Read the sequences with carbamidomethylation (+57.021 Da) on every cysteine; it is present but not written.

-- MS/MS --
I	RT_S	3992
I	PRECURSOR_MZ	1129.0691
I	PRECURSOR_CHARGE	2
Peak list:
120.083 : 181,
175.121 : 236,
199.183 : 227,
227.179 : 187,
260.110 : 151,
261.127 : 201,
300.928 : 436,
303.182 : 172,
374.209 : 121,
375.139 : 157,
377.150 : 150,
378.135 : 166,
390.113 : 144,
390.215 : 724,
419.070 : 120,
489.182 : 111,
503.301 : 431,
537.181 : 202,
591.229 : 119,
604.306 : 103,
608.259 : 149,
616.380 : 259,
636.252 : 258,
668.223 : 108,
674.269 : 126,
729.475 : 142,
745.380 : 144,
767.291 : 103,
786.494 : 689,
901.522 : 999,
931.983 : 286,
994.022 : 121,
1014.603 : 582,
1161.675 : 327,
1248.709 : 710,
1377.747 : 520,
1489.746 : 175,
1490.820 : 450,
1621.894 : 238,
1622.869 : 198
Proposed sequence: VCDNFMLESFLN[Deamidated]GLIISQR
P(correct): 99%
Precursor mass error: +14.1 ppm
Matched intensity: 74%
Bond coverage: 17 of 18
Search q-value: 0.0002
Source protein: DUF1456 family protein (RAK27_14875, A0AAW9K6V1)
Position in protein: 65-83
Organism: Carnobacterium maltaromaticum
Observed mass: 2256.124 Da
Residues the ladder does not order: V1-C2
Peak annotations: {"imm F": 120.083, "y1": 175.121, "int LI-CO": 199.183, "int LI": 227.179, "b2": 260.110, "y2": 303.182, "b3": 375.139, "int DNF": 377.150, "int CDN": 390.113, "y3": 390.215, "b4": 489.182, "y4": 503.301, "int CDNF": 537.181, "a5": 608.259, "y5": 616.380, "b5": 636.252, "y6": 729.475, "b6": 767.291, "y7": 786.494, "y8": 901.522, "y9": 1014.603, "y10": 1161.675, "y11": 1248.709, "y12": 1377.747, "y14": 1621.894}

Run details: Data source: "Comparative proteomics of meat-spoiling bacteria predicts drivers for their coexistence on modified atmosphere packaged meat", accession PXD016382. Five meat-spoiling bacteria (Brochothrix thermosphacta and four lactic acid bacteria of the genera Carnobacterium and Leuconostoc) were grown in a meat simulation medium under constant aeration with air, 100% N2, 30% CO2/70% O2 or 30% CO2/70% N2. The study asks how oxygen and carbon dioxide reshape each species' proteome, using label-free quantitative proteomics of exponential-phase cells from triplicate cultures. Sample conditions: material: bacterial cells; medium: meat simulation medium; time: exponential growth phase. The protease used was trypsin. Spectra were acquired by HCD fragmentation; the instrument was Q Exactive HF-X.